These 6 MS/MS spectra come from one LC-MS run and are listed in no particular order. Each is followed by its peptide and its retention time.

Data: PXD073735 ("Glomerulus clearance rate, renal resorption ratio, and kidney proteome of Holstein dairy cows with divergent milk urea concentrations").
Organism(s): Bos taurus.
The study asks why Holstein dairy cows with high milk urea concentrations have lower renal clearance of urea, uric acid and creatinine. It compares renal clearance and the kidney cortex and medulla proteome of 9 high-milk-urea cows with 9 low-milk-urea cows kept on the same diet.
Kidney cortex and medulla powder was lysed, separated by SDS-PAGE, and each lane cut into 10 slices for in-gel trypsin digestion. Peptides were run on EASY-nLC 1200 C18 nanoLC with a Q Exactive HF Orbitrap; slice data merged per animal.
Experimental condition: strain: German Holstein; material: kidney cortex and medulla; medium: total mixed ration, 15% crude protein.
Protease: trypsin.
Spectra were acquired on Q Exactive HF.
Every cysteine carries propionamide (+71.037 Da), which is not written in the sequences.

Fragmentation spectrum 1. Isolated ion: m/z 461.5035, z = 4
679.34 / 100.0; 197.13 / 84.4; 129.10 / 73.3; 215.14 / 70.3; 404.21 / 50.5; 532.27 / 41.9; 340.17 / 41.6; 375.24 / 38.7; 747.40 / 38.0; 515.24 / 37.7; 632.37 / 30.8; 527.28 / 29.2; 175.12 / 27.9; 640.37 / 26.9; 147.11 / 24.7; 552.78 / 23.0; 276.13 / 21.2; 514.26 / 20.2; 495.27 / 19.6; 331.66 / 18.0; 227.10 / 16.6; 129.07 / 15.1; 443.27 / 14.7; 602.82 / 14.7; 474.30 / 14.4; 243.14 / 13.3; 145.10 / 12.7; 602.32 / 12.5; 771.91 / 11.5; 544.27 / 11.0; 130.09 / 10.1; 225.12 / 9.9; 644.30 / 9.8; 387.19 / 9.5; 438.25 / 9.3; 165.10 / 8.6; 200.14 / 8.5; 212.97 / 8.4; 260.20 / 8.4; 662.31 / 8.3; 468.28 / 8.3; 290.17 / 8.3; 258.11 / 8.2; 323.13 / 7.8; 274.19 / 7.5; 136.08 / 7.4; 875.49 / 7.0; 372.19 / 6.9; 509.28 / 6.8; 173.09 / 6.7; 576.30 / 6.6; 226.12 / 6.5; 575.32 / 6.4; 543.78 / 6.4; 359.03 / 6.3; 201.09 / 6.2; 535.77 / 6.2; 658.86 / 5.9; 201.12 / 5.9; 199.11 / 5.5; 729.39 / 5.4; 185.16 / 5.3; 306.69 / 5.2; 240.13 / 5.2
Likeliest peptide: TAKPEIVDNKDGTVTVR
Reliability: 99%
Next best: none close
Peak identities:
679.34 / 100.0 ?; 197.13 / 84.4 ?; 129.10 / 73.3 ?; 215.14 / 70.3 ?; 404.21 / 50.5 ?; 532.27 / 41.9 ?; 340.17 / 41.6 ?; 375.24 / 38.7 y(3); 747.40 / 38.0 y(7); 515.24 / 37.7 ?; 632.37 / 30.8 y(6); 527.28 / 29.2 b(5); 175.12 / 27.9 y(1); 640.37 / 26.9 b(6); 147.11 / 24.7 ?; 552.78 / 23.0 y(10)++; 276.13 / 21.2 ?; 514.26 / 20.2 ?; 495.27 / 19.6 y(9)++; 331.66 / 18.0 ?; 227.10 / 16.6 ?; 129.07 / 15.1 ?; 443.27 / 14.7 ?; 602.82 / 14.7 y(11)++ M+1; 474.30 / 14.4 y(4); 243.14 / 13.3 ?; 145.10 / 12.7 a(2); 602.32 / 12.5 y(11)++; 771.91 / 11.5 y(14)++; 544.27 / 11.0 y(10)-NH3++; 130.09 / 10.1 ?; 225.12 / 9.9 ?; 644.30 / 9.8 ?; 387.19 / 9.5 ?; 438.25 / 9.3 y(8)++; 165.10 / 8.6 ?; 200.14 / 8.5 ?; 212.97 / 8.4 ?; 260.20 / 8.4 ?; 662.31 / 8.3 ?; 468.28 / 8.3 internal-KPEI; 290.17 / 8.3 ?; 258.11 / 8.2 ?; 323.13 / 7.8 ?; 274.19 / 7.5 y(2); 136.08 / 7.4 ?; 875.49 / 7.0 y(8); 372.19 / 6.9 ?; 509.28 / 6.8 b(5)-H2O; 173.09 / 6.7 b(2); 576.30 / 6.6 ?; 226.12 / 6.5 ?; 575.32 / 6.4 ?; 543.78 / 6.4 y(10)-H2O++; 359.03 / 6.3 ?; 201.09 / 6.2 ?; 535.77 / 6.2 ?; 658.86 / 5.9 y(12)++; 201.12 / 5.9 ?; 199.11 / 5.5 ?; 729.39 / 5.4 y(7)-H2O; 185.16 / 5.3 ?; 306.69 / 5.2 ?; 240.13 / 5.2 ?
Eluted at 37.7 min

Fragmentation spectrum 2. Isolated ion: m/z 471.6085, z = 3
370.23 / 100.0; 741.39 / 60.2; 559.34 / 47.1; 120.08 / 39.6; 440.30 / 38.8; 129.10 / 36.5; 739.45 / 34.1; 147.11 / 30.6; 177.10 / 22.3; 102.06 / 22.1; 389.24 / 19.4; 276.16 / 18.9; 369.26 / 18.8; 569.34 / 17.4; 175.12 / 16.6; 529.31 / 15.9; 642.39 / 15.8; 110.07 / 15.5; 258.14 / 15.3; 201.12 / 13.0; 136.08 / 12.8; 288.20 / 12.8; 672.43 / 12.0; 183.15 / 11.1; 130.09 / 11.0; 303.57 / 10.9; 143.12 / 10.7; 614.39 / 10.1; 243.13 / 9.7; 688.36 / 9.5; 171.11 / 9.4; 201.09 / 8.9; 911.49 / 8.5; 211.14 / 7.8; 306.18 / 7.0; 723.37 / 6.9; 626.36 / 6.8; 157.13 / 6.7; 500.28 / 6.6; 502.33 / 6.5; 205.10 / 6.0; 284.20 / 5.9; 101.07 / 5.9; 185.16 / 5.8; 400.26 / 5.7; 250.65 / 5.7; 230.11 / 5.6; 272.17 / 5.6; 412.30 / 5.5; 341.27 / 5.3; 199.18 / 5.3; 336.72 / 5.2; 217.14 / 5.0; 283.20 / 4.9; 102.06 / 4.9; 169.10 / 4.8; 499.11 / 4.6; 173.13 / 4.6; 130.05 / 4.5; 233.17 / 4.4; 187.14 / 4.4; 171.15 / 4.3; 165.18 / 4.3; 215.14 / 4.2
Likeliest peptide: RVIAEGDLGIIEK
Reliability: 99%
Next best: none close
Peak identities:
370.23 / 100.0 ?; 741.39 / 60.2 b(7); 559.34 / 47.1 y(5); 120.08 / 39.6 b(2)-NH3++; 440.30 / 38.8 b(4); 129.10 / 36.5 y(1)-H2O; 739.45 / 34.1 ?; 147.11 / 30.6 y(1); 177.10 / 22.3 ?; 102.06 / 22.1 imm. E; 389.24 / 19.4 y(3); 276.16 / 18.9 y(2); 369.26 / 18.8 b(3); 569.34 / 17.4 b(5); 175.12 / 16.6 ?; 529.31 / 15.9 ?; 642.39 / 15.8 ?; 110.07 / 15.5 ?; 258.14 / 15.3 y(2)-H2O; 201.12 / 13.0 ?; 136.08 / 12.8 ?; 288.20 / 12.8 ?; 672.43 / 12.0 y(6); 183.15 / 11.1 ?; 130.09 / 11.0 y(1)-NH3; 303.57 / 10.9 ?; 143.12 / 10.7 internal-LG-CO; 614.39 / 10.1 ?; 243.13 / 9.7 internal-IE; 688.36 / 9.5 ?; 171.11 / 9.4 internal-LG; 201.09 / 8.9 internal-AE; 911.49 / 8.5 b(9); 211.14 / 7.8 ?; 306.18 / 7.0 ?; 723.37 / 6.9 b(7)-H2O; 626.36 / 6.8 b(6); 157.13 / 6.7 ?; 500.28 / 6.6 ?; 502.33 / 6.5 y(4); 205.10 / 6.0 ?; 284.20 / 5.9 internal-VIA; 101.07 / 5.9 ?; 185.16 / 5.8 ?; 400.26 / 5.7 ?; 250.65 / 5.7 ?; 230.11 / 5.6 ?; 272.17 / 5.6 ?; 412.30 / 5.5 ?; 341.27 / 5.3 a(3); 199.18 / 5.3 ?; 336.72 / 5.2 y(6)++; 217.14 / 5.0 ?; 283.20 / 4.9 ?; 102.06 / 4.9 ?; 169.10 / 4.8 ?; 499.11 / 4.6 ?; 173.13 / 4.6 ?; 130.05 / 4.5 ?; 233.17 / 4.4 ?; 187.14 / 4.4 ?; 171.15 / 4.3 ?; 165.18 / 4.3 ?; 215.14 / 4.2 internal-IE-CO
Eluted at 58.2 min

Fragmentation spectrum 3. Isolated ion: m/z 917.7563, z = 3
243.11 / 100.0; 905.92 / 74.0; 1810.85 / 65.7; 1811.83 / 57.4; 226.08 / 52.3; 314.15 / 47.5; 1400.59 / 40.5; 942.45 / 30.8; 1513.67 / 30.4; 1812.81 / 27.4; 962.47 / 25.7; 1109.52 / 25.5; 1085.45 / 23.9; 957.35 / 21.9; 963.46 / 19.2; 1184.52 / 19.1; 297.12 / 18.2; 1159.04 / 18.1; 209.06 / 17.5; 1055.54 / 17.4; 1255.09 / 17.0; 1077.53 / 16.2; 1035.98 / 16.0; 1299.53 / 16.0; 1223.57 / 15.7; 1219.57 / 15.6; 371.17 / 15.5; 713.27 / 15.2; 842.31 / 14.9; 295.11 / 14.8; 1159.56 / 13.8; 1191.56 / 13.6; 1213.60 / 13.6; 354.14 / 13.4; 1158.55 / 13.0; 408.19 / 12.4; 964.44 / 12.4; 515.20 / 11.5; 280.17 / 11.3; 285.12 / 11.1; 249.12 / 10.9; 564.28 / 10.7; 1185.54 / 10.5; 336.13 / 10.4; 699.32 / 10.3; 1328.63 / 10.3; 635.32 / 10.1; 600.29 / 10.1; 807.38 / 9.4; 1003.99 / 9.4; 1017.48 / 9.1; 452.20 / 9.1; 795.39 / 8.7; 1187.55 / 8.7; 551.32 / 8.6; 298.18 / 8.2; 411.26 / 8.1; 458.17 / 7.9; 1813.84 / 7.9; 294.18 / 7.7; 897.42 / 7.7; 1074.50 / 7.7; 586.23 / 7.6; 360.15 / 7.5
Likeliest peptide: NQAGYFM[Oxidation]LPTVITDVKDESCCMK
Reliability: 99%
Next best: none close
Peak identities:
243.11 / 100.0 b(2); 905.92 / 74.0 y(15)++; 1810.85 / 65.7 y(15); 1811.83 / 57.4 ?; 226.08 / 52.3 b(2)-NH3; 314.15 / 47.5 b(3); 1400.59 / 40.5 y(11); 942.45 / 30.8 ?; 1513.67 / 30.4 y(12); 1812.81 / 27.4 ?; 962.47 / 25.7 y(16)++; 1109.52 / 25.5 y(18)++; 1085.45 / 23.9 y(8); 957.35 / 21.9 y(7); 963.46 / 19.2 ?; 1184.52 / 19.1 y(9); 297.12 / 18.2 b(3)-NH3; 1159.04 / 18.1 ?; 209.06 / 17.5 ?; 1055.54 / 17.4 ?; 1255.09 / 17.0 y(21)++; 1077.53 / 16.2 y(18)-CH4SO++; 1035.98 / 16.0 y(17)++; 1299.53 / 16.0 y(10); 1223.57 / 15.7 ?; 1219.57 / 15.6 y(20)++; 371.17 / 15.5 b(4); 713.27 / 15.2 y(5); 842.31 / 14.9 y(6); 295.11 / 14.8 internal-FM[Oxidation]; 1159.56 / 13.8 ?; 1191.56 / 13.6 ?; 1213.60 / 13.6 ?; 354.14 / 13.4 b(4)-NH3; 1158.55 / 13.0 ?; 408.19 / 12.4 internal-FM[Oxidation]L; 964.44 / 12.4 ?; 515.20 / 11.5 internal-GYFM[Oxidation]; 280.17 / 11.3 internal-PTV-H2O; 285.12 / 11.1 ?; 249.12 / 10.9 ?; 564.28 / 10.7 ?; 1185.54 / 10.5 ?; 336.13 / 10.4 ?; 699.32 / 10.3 ?; 1328.63 / 10.3 ?; 635.32 / 10.1 ?; 600.29 / 10.1 ?; 807.38 / 9.4 ?; 1003.99 / 9.4 y(17)-CH4SO++; 1017.48 / 9.1 ?; 452.20 / 9.1 y(3); 795.39 / 8.7 ?; 1187.55 / 8.7 y(20)-CH4SO++; 551.32 / 8.6 ?; 298.18 / 8.2 internal-PTV; 411.26 / 8.1 internal-LPTV; 458.17 / 7.9 internal-YFM[Oxidation]; 1813.84 / 7.9 ?; 294.18 / 7.7 ?; 897.42 / 7.7 y(15)-NH3++; 1074.50 / 7.7 ?; 586.23 / 7.6 ?; 360.15 / 7.5 ?
Eluted at 83.3 min

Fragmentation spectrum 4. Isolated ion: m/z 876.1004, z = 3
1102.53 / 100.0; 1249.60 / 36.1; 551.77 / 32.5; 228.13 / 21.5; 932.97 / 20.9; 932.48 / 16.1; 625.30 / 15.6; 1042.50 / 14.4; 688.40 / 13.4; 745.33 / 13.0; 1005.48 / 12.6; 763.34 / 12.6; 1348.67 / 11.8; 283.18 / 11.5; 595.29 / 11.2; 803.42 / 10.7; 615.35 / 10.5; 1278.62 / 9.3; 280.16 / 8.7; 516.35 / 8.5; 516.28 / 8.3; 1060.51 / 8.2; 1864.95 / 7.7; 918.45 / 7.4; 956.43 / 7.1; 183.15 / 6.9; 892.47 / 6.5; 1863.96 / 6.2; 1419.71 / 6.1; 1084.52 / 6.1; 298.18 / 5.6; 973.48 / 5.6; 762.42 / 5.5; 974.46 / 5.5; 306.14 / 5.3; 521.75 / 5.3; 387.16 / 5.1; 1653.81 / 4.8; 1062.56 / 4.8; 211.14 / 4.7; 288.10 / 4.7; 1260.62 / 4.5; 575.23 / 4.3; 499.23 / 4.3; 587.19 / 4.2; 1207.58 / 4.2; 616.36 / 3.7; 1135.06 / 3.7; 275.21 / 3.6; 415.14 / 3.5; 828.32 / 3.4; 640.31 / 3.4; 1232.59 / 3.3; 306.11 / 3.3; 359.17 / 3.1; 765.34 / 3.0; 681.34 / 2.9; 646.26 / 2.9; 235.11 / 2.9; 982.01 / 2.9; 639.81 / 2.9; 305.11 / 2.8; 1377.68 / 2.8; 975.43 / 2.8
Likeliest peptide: GLGMGM[Oxidation]TVPISFAVFPSDDGDLQKK
Reliability: 90%
Next best: GLGM[Oxidation]GMTVPISFAVFPSDDGDLQKK [10%]
Peak identities (best match):
1102.53 / 100.0 y(10); 1249.60 / 36.1 y(11); 551.77 / 32.5 y(10)++; 228.13 / 21.5 b(3); 932.97 / 20.9 y(17)++ M+1; 932.48 / 16.1 y(17)++; 625.30 / 15.6 y(11)++; 1042.50 / 14.4 b(11)-H2O; 688.40 / 13.4 y(6); 745.33 / 13.0 b(8)-H2O; 1005.48 / 12.6 y(9); 763.34 / 12.6 b(8); 1348.67 / 11.8 y(12); 283.18 / 11.5 ?; 595.29 / 11.2 ?; 803.42 / 10.7 y(7); 615.35 / 10.5 internal-PISFAV; 1278.62 / 9.3 b(13); 280.16 / 8.7 internal-TVP-H2O; 516.35 / 8.5 y(4); 516.28 / 8.3 internal-PISFA; 1060.51 / 8.2 b(11); 1864.95 / 7.7 ?; 918.45 / 7.4 y(8); 956.43 / 7.1 ?; 183.15 / 6.9 internal-PI-CO; 892.47 / 6.5 ?; 1863.96 / 6.2 y(17); 1419.71 / 6.1 y(13); 1084.52 / 6.1 y(10)-H2O; 298.18 / 5.6 internal-TVP; 973.48 / 5.6 b(10); 762.42 / 5.5 ?; 974.46 / 5.5 ?; 306.14 / 5.3 internal-SFA; 521.75 / 5.3 ?; 387.16 / 5.1 ?; 1653.81 / 4.8 y(15); 1062.56 / 4.8 ?; 211.14 / 4.7 internal-PI; 288.10 / 4.7 internal-GM[Oxidation]T-H2O; 1260.62 / 4.5 b(13)-H2O; 575.23 / 4.3 ?; 499.23 / 4.3 b(6)-CH4SO; 587.19 / 4.2 internal-PSDDGD; 1207.58 / 4.2 b(12); 616.36 / 3.7 ?; 1135.06 / 3.7 ?; 275.21 / 3.6 y(2); 415.14 / 3.5 internal-PSDD; 828.32 / 3.4 ?; 640.31 / 3.4 ?; 1232.59 / 3.3 ?; 306.11 / 3.3 internal-GM[Oxidation]T; 359.17 / 3.1 b(4); 765.34 / 3.0 ?; 681.34 / 2.9 ?; 646.26 / 2.9 b(7)-H2O; 235.11 / 2.9 internal-SF; 982.01 / 2.9 y(18)++; 639.81 / 2.9 ?; 305.11 / 2.8 ?; 1377.68 / 2.8 b(14); 975.43 / 2.8 ?
Eluted at 85.9 min

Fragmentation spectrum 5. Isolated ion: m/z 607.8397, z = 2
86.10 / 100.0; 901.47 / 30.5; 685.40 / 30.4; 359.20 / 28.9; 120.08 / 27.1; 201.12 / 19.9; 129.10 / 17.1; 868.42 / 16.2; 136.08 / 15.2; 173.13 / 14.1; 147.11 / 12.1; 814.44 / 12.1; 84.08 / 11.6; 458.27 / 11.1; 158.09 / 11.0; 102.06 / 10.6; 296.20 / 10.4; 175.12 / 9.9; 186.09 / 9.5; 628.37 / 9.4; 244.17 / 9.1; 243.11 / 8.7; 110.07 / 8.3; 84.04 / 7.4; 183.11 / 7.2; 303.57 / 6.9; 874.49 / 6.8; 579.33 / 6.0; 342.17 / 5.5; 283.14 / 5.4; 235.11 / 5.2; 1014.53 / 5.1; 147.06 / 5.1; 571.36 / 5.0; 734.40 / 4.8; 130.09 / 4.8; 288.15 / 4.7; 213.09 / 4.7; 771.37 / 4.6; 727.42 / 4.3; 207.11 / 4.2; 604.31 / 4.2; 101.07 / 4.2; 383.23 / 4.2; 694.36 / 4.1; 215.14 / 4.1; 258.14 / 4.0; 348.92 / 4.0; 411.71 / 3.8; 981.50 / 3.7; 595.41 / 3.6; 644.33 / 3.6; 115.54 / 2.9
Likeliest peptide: LSLSEGGLVPSR
Reliability: 99%
Next best: none close
Peak identities:
86.10 / 100.0 imm. L/I; 901.47 / 30.5 y(9); 685.40 / 30.4 y(7); 359.20 / 28.9 y(3); 120.08 / 27.1 ?; 201.12 / 19.9 b(2); 129.10 / 17.1 ?; 868.42 / 16.2 ?; 136.08 / 15.2 ?; 173.13 / 14.1 a(2); 147.11 / 12.1 ?; 814.44 / 12.1 y(8); 84.08 / 11.6 ?; 458.27 / 11.1 y(4); 158.09 / 11.0 y(1)-NH3; 102.06 / 10.6 imm. E; 296.20 / 10.4 b(3)-H2O; 175.12 / 9.9 y(1); 186.09 / 9.5 ?; 628.37 / 9.4 y(6); 244.17 / 9.1 ?; 243.11 / 8.7 ?; 110.07 / 8.3 ?; 84.04 / 7.4 imm. E-H2O; 183.11 / 7.2 b(2)-H2O; 303.57 / 6.9 ?; 874.49 / 6.8 ?; 579.33 / 6.0 ?; 342.17 / 5.5 y(3)-NH3; 283.14 / 5.4 ?; 235.11 / 5.2 ?; 1014.53 / 5.1 ?; 147.06 / 5.1 ?; 571.36 / 5.0 y(5); 734.40 / 4.8 ?; 130.09 / 4.8 ?; 288.15 / 4.7 internal-SLS; 213.09 / 4.7 ?; 771.37 / 4.6 ?; 727.42 / 4.3 ?; 207.11 / 4.2 ?; 604.31 / 4.2 ?; 101.07 / 4.2 ?; 383.23 / 4.2 b(4)-H2O; 694.36 / 4.1 ?; 215.14 / 4.1 ?; 258.14 / 4.0 ?; 348.92 / 4.0 ?; 411.71 / 3.8 ?; 981.50 / 3.7 ?; 595.41 / 3.6 ?; 644.33 / 3.6 b(7); 115.54 / 2.9 ?
Another precursor seems to contribute: FSISSDYQLR [z=2] - b(2) 235.11, y(4) 579.33, y(5) 694.36, y(7) 868.42, y(8) 981.50
Eluted at 59.3 min

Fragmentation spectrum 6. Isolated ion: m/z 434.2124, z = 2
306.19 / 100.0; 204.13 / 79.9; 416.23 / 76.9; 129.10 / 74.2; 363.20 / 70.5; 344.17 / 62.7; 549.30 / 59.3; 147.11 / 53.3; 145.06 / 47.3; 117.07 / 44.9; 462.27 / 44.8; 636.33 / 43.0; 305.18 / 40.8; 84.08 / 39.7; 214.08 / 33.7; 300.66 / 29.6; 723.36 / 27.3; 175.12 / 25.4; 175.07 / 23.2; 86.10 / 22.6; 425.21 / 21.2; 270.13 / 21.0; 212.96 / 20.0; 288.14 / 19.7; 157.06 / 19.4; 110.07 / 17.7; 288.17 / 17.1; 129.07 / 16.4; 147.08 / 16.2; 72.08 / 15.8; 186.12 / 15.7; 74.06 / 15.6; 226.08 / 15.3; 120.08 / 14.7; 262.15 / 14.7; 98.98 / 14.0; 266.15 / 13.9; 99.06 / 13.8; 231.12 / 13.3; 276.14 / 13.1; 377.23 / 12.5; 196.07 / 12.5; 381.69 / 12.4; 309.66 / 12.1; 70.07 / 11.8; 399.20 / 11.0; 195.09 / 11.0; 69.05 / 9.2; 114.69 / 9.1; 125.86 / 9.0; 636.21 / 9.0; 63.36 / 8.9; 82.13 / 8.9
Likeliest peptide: GSSSSVTSR
Reliability: 99%
Next best: none close
Peak identities:
306.19 / 100.0 ?; 204.13 / 79.9 ?; 416.23 / 76.9 ?; 129.10 / 74.2 ?; 363.20 / 70.5 y(3); 344.17 / 62.7 ?; 549.30 / 59.3 y(5); 147.11 / 53.3 ?; 145.06 / 47.3 b(2); 117.07 / 44.9 a(2); 462.27 / 44.8 y(4); 636.33 / 43.0 y(6); 305.18 / 40.8 ?; 84.08 / 39.7 ?; 214.08 / 33.7 b(3)-H2O; 300.66 / 29.6 ?; 723.36 / 27.3 y(7); 175.12 / 25.4 y(1); 175.07 / 23.2 ?; 86.10 / 22.6 ?; 425.21 / 21.2 prec-H2O++; 270.13 / 21.0 ?; 212.96 / 20.0 ?; 288.14 / 19.7 ?; 157.06 / 19.4 ?; 110.07 / 17.7 ?; 288.17 / 17.1 ?; 129.07 / 16.4 ?; 147.08 / 16.2 ?; 72.08 / 15.8 imm. V; 186.12 / 15.7 ?; 74.06 / 15.6 imm. T; 226.08 / 15.3 ?; 120.08 / 14.7 ?; 262.15 / 14.7 y(2); 98.98 / 14.0 ?; 266.15 / 13.9 y(5)-H2O++; 99.06 / 13.8 ?; 231.12 / 13.3 ?; 276.14 / 13.1 ?; 377.23 / 12.5 ?; 196.07 / 12.5 ?; 381.69 / 12.4 ?; 309.66 / 12.1 y(6)-H2O++; 70.07 / 11.8 ?; 399.20 / 11.0 ?; 195.09 / 11.0 ?; 69.05 / 9.2 ?; 114.69 / 9.1 ?; 125.86 / 9.0 ?; 636.21 / 9.0 ?; 63.36 / 8.9 ?; 82.13 / 8.9 ?
Eluted at 8.6 min